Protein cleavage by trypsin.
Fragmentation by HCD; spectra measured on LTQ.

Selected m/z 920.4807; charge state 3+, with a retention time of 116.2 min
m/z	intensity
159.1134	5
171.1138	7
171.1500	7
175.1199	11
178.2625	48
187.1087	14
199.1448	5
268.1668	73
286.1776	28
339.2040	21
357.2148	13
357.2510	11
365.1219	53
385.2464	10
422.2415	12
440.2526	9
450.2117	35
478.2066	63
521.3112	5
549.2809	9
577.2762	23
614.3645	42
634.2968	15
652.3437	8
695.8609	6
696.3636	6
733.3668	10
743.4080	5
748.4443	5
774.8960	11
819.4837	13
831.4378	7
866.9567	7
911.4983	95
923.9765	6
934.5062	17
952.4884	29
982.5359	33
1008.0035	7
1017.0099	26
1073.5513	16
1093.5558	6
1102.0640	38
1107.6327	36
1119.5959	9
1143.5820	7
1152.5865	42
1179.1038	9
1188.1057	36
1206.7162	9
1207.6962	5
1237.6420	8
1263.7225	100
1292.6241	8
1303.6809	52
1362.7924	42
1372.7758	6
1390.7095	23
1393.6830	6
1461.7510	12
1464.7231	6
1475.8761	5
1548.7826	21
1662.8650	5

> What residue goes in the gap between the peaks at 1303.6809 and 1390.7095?
The observed gap, 87.0286, agrees with the residue mass of serine (S), 87.0320.

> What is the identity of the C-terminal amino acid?
It is arginine (R).

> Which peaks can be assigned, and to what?
- 159.1134: a2
- 171.1138: VA internal
- 171.1500: VV-CO internal
- 175.1199: y1
- 187.1087: b2
- 199.1448: VV internal
- 268.1668: b3-H2O
- 286.1776: b3
- 339.2040: PIQ internal
- 357.2148: SVVA internal
- 357.2510: a4
- 385.2464: b4
- 440.2526: PIQT internal
- 614.3645: y5
- 652.3437: y12^2
- 695.8609: y13^2
- 696.3636: y13^2+i
- 743.4080: y6
- 774.8960: y15^2
- 831.4378: y16^2
- 866.9567: y17^2
- 911.4983: y8
- 923.9765: y18^2
- 952.4884: y19^2
- 982.5359: y9
- 1008.0035: y20-H2O^2
- 1017.0099: y20^2
- 1073.5513: b23^2
- 1093.5558: y22-NH3^2
- 1102.0640: y22^2
- 1119.5959: y10
- 1143.5820: y23-H2O^2
- 1152.5865: y23^2
- 1179.1038: y24-H2O^2
- 1188.1057: y24^2
- 1237.6420: y25^2
- 1303.6809: y12
- 1390.7095: y13
- 1461.7510: y14
- 1548.7826: y15

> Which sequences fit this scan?
VSVVATGLEGNALSASPSHAPAEPIQTR
Probability: 90%

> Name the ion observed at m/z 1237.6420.
It is y25^2 at m/z 1237.6420: the last 25 residues (VATGLEGNALSASPSHAPAEPIQTR), charge 2+.

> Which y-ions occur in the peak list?
y1, y5, y6, y8, y9, y10, y12, y13, y14, y15, y16, y17, y18, y19, y20, y22, y23, y24 and y25.

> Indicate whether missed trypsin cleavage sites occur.
Count: 0.

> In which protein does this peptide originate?
Cell division protein FtsZ (ftsZ-1, A0AAN1EKC9), residues 310 to 337.